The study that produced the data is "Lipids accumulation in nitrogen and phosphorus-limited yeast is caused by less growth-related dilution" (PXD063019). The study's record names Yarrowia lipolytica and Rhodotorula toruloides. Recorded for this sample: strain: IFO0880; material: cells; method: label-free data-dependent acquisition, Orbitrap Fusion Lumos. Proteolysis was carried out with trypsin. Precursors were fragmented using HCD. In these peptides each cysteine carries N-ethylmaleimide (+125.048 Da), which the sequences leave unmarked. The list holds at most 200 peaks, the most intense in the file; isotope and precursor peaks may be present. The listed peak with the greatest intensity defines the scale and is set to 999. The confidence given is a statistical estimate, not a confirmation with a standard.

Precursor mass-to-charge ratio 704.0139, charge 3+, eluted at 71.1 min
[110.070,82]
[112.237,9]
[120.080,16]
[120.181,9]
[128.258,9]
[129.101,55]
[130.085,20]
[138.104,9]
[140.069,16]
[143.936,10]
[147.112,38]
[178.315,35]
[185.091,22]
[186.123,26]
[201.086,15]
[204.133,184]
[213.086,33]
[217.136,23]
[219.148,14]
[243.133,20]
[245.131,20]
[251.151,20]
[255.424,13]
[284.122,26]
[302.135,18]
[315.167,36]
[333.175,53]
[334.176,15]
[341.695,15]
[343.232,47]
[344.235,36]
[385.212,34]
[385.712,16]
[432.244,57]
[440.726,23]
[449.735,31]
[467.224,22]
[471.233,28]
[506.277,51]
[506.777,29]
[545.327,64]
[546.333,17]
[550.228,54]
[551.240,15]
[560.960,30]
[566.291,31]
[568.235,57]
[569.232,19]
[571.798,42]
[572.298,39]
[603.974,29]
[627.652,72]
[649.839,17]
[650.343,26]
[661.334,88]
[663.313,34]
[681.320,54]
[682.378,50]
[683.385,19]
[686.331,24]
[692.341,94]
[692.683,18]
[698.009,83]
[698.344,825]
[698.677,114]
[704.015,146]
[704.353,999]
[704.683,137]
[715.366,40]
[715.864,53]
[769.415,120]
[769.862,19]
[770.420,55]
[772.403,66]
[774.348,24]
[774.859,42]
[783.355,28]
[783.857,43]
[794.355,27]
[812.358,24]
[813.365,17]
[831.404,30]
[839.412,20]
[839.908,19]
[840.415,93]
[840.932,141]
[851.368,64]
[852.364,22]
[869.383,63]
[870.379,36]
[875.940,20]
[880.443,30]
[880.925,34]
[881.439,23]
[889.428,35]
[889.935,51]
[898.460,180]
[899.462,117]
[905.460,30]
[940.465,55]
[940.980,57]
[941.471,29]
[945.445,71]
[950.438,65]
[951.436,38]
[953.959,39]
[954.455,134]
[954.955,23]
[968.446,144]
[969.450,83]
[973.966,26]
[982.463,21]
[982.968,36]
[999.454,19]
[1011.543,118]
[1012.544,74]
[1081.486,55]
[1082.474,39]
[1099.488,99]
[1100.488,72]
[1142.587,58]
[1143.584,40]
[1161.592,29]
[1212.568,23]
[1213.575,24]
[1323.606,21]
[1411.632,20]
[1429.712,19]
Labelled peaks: 110.070: immonium H, 129.101: y1-H2O, 130.085: y1-NH3, 147.112: y1, 186.123: y2-H2O, 201.086: internal AE, 204.133: y2, 213.086: b2-H2O, 217.136: internal IM-CO, 243.133: internal IE, 245.131: internal IM, 251.151: internal HI, 284.122: b3-H2O, 302.135: b3, 315.167: y3-H2O, 333.175: y3, 334.176: y3 M+1, 341.695: y6 2+, 385.212: y7 2+, 385.712: y7 2+ M+1, 432.244: y4, 440.726: y8-H2O 2+, 449.735: y8 2+, 467.224: internal IESH, 506.277: y9 2+, 506.777: y9 2+ M+1, 545.327: y5, 546.333: y5 M+1, 550.228: b5-H2O, 568.235: b5, 571.798: y10 2+, 572.298: y10 2+ M+1, 649.839: y12 2+, 650.343: y12 2+ M+1, 663.313: b6-H2O, 681.320: b6, 682.378: y6, 683.385: y6 M+1, 698.009: p-H2O 3+, 698.344: p-NH3 3+, 698.677: p-NH3 3+ M+1, 704.015: p 3+, 715.366: y13 2+, 715.864: y13 2+ M+1, 769.415: y7, 770.420: y7 M+1, 774.348: b14-H2O 2+, 783.355: b14 2+, 783.857: b14 2+ M+1, 794.355: b7-H2O, 812.358: b7, 813.365: b7 M+1, 851.368: b8-H2O, 852.364: b8-H2O M+1, 869.383: b8, 870.379: b8 M+1, 880.443: y8-H2O, 881.439: y8-H2O M+1, 889.428: b16 2+, 889.935: b16 2+ M+1, 898.460: y8, 899.462: y8 M+1, 940.465: y17 2+, 950.438: b9-H2O, 951.436: b9-H2O M+1, 953.959: b17 2+, 968.446: b9, 969.450: b9 M+1, 982.463: b18 2+, 982.968: b18 2+ M+1, 1011.543: y9, 1012.544: y9 M+1, 1081.486: b10-H2O, 1099.488: b10, 1100.488: b10 M+1, 1142.587: y10, 1143.584: y10 M+1, 1212.568: b11, 1213.575: b11 M+1, 1323.606: b12-H2O, 1429.712: y13
Sequence: ETAEHIMGVMIESHLVEGK
Assignment confidence: 99%
Could also be: -
Modifications: none | Chemical formula: C90H148N24O30S2 | Monoisotopic mass: 2109.0235 Da | Error: -1.7 ppm | Intensity explained: 63% | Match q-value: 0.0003 | Measured neutral mass: 2109.020 Da | Stretches of unproven order: E1-T2, E4-H5